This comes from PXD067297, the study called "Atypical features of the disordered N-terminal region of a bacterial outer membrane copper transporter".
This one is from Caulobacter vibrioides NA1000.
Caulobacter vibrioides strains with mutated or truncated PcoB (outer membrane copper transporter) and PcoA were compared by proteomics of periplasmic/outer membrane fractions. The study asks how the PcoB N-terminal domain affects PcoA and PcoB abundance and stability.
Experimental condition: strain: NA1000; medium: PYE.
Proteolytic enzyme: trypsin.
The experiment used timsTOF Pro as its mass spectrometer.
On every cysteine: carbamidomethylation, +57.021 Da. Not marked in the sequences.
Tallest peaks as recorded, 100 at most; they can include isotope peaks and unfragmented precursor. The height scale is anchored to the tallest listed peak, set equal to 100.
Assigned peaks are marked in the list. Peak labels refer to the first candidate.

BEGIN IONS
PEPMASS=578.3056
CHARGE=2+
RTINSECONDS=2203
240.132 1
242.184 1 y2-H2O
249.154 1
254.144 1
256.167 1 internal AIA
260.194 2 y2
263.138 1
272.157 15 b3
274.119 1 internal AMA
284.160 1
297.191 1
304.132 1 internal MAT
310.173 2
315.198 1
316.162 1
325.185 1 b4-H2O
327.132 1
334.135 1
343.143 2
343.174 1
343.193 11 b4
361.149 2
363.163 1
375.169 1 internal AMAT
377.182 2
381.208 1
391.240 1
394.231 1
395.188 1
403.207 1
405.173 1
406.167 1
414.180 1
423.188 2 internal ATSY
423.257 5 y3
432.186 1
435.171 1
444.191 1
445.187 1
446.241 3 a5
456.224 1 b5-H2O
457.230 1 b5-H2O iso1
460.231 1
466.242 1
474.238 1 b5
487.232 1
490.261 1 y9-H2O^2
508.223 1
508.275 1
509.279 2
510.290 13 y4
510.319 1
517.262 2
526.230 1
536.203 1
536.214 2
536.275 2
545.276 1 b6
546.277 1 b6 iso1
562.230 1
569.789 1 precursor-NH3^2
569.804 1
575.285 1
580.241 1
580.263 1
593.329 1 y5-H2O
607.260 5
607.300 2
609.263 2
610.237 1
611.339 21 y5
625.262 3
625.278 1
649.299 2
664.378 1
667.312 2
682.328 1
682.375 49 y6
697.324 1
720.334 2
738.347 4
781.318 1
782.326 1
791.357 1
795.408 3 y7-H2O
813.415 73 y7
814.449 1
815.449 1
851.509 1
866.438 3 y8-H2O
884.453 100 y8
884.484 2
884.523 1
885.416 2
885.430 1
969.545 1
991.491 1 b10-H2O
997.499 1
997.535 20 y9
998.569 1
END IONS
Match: SAIAMATSYLK
Estimated confidence: 99%
Next best: -
Monoisotopic mass: 1154.6005 Da; Mass error: -3.4 ppm; Share of listed intensity explained: 79%; Bonds covered: 8 of 10; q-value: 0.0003; Termini: one end was not made by the enzyme